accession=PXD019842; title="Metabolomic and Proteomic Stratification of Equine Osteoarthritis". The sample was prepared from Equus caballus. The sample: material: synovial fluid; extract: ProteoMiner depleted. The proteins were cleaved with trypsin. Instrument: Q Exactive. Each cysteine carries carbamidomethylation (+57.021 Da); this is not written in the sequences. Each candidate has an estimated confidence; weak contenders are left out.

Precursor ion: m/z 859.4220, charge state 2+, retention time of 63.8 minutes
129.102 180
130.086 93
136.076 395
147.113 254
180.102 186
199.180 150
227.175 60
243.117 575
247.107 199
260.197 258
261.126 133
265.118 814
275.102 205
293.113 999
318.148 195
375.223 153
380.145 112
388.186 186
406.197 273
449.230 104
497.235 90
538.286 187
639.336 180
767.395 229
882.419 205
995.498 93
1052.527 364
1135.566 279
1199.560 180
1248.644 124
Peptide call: EYLIM(ox)GLDGATYDLK
Match confidence: 99%
Modified residues: oxidation on M5
Molecular formula: C77H120N16O26S
Calculated mass: 1716.8280 Da
Precursor mass error: +0.8 ppm
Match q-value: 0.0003
Species: Equus caballus
Ion assignments: 293.113 -> b2 | 265.118 -> a2 | 136.076 -> Y immonium | 1052.527 -> y10 | 1135.566 -> y11-CH4SO | 406.197 -> b3 | 260.197 -> y2 | 147.113 -> y1 | 767.395 -> y7 | 275.102 -> b2-H2O | 882.419 -> y8 | 318.148 -> int. IM(ox)G | 538.286 -> y4 | 388.186 -> b3-H2O | 129.102 -> y1-H2O | 1199.560 -> y11 | 639.336 -> y5 | 375.223 -> y3 | 199.180 -> int. LI-CO | 261.126 -> int. IM(ox) | 1248.644 -> y12-CH4SO | 380.145 -> int. TYD | 995.498 -> y9 | 130.086 -> y1-NH3 | 227.175 -> int. LI